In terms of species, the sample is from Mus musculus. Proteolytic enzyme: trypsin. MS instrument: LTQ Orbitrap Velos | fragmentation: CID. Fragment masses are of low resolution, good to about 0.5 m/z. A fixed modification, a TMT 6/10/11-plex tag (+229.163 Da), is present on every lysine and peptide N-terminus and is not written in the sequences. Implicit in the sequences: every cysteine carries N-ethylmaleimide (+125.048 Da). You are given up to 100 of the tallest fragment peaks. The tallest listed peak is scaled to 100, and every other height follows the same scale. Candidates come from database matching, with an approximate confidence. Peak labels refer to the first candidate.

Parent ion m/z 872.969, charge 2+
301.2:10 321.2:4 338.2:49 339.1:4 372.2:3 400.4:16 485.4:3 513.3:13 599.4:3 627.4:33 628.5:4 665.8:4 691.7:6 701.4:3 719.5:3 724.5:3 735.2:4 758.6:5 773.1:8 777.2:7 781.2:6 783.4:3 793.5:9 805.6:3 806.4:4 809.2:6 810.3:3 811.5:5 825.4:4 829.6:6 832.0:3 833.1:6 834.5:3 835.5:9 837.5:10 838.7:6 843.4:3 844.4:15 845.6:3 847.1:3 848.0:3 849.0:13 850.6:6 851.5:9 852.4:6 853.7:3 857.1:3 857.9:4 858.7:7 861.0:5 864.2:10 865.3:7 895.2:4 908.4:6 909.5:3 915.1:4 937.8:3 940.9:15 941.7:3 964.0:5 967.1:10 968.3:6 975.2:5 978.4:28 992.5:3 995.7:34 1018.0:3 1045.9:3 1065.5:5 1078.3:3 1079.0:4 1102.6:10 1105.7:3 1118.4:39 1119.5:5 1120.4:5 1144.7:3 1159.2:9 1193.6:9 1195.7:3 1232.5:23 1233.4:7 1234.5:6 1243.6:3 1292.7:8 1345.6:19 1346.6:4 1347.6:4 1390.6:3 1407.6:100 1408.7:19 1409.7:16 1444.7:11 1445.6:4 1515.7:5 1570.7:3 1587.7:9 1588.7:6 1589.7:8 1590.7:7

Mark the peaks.
1407.6 b10+ | 338.2 y2+ | 1118.4 y8+ | 627.4 b4+ | 1232.5 y9+ | 1408.7 b10+ iso1 | 1345.6 y10+ | 400.4 b2+ | 513.3 b3+ | 1444.7 y11+ | 837.5 b6+ | 864.2 precursor-H2O++ | 301.2 b1+ | 1193.6 b8+ | 1292.7 b9+ | 1233.4 y9+ iso1 | 908.4 y6+ | 1119.5 y8+ iso1 | 1065.5 b7+ | 1346.6 y10+ iso1 | 628.5 b4+ iso1 | 321.2 y2-NH3+ | 1445.6 y11+ iso1 | 1390.6 b10-NH3+ | 1570.7 b11+ | 485.4 a3+ | 909.5 y6+ iso1 | 724.5 b5+ | 372.2 a2+ | 599.4 a4+

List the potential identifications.
AVLNPLCQVDYR
Estimated probability: 0.99
Runners-up: -

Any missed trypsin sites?
Zero.

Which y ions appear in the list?
y2, y6, y8, y9, y10 and y11.